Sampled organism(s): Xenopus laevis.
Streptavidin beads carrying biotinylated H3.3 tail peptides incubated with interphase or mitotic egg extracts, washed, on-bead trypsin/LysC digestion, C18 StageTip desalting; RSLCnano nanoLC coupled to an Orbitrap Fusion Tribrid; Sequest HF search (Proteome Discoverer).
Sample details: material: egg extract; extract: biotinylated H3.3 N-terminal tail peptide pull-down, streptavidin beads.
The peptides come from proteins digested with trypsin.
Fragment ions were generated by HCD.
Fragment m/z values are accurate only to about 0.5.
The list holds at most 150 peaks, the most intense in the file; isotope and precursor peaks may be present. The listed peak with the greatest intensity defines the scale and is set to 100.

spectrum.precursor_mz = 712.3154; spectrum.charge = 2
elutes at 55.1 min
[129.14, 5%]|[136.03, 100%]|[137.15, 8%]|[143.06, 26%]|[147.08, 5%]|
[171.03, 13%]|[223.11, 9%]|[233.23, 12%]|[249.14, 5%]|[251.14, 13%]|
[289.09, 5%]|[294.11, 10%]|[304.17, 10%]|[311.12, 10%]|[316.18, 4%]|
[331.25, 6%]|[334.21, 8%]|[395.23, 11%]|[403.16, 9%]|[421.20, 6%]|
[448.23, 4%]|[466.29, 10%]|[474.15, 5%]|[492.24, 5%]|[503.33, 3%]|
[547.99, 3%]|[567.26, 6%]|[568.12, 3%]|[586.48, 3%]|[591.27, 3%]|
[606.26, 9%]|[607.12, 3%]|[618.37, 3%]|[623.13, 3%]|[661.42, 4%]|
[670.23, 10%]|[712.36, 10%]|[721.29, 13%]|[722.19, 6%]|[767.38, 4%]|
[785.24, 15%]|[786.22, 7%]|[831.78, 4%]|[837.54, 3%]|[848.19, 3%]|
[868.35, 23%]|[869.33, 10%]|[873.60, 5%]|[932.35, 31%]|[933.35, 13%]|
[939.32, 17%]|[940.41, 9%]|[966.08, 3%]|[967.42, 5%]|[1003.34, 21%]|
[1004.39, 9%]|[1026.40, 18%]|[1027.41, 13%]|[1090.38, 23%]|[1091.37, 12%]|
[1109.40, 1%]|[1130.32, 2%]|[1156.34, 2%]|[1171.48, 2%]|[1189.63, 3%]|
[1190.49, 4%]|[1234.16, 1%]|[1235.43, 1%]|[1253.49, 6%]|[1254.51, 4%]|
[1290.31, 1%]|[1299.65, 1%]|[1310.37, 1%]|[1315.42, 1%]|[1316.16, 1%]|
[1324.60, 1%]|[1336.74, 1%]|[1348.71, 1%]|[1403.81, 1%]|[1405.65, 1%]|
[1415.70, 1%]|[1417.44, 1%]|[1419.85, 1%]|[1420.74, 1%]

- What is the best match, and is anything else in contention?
  GLYSAFDCTATM[Oxidation]K
How sure: 99%

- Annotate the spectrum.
  129.14 y1-H2O+
136.03 imm. Y
143.06 a2+
147.08 y1+
171.03 b2+
294.11 y2+
316.18 b3-H2O+
334.21 b3+
395.23 y3+
403.16 b4-H2O+
421.20 b4+
448.23 y4-H2O+
466.29 y4+
474.15 b5-H2O+
492.24 b5+
567.26 y5+
568.12 y5+ 13C
670.23 y6+
767.38 y7-H2O+
785.24 y7+
786.22 y7+ 13C
932.35 y8+
933.35 y8+ 13C
1003.34 y9+
1004.39 y9+ 13C
1090.38 y10+
1091.37 y10+ 13C
1130.32 b11+
1235.43 y11-H2O+
1253.49 y11+
1254.51 y11+ 13C

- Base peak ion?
  m/z: 136.03 | Ion: imm. Y | Description: the immonium ion of tyrosine

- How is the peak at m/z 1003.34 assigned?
  The annotation at m/z 1003.34 is y9+, which stands for the last 9 residues (AFDCTATMK), charge 1+.

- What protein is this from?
  Pyruvate carboxylase (LOC108715122, A0A1L8GCZ4), residues 843 to 855 (not unique: other genes encoding it, 1).